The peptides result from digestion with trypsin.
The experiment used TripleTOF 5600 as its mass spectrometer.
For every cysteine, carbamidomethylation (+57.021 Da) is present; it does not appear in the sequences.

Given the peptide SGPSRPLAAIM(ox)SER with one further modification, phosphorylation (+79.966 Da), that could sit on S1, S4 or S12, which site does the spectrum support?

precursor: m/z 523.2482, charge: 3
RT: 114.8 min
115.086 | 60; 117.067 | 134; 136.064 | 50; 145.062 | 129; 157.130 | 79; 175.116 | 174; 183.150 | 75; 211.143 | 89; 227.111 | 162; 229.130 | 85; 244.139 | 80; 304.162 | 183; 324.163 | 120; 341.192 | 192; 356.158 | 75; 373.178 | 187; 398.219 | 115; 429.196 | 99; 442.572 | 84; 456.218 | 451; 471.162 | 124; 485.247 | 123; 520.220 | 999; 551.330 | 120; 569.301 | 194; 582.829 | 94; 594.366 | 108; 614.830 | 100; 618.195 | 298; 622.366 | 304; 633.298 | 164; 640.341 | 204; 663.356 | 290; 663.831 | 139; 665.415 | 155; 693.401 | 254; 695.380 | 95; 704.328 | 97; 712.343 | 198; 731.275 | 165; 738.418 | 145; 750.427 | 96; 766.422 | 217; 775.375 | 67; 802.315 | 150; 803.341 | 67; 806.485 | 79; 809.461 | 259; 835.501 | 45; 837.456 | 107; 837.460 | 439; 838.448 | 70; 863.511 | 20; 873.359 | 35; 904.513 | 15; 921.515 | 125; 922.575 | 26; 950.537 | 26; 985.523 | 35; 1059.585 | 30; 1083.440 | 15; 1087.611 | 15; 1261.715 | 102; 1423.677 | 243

On the basis of y4 at 618.195, y5 at 731.275 and b8 at 766.422, the site that fits is S12, not S4. A modification at S12 accounts for y4 at 618.195, b8 at 766.422 and y12 at 1423.677, whereas one at S1 does not. The modification is located at S12, i.e. SGPSRPLAAIM(ox)S(ph)ER.

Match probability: 99%
Annotated peaks:
ion	m/z
y1	175.12
y2	304.16
y3	471.16
y4	618.20
y5	731.28
y6	802.32
y7	873.36
y12	1423.68
y12^2	712.34
b2	145.06
b5	485.25
b7	695.38
b8	766.42
b9	837.46
b10	950.54
y3-H3PO4	373.18
y4-H3PO4	520.22
y5-H3PO4	633.30
y6-H3PO4	704.33
y7-H3PO4	775.38
y9-H3PO4	985.52
y11-H3PO4^2	614.83
y12-H3PO4^2	663.36
a2	117.07
a9	809.46
internal PL-CO	183.15
internal PL	211.14
internal SR	244.14
internal PSR	341.19
internal PSRPL	551.33
internal PSRPLA	622.37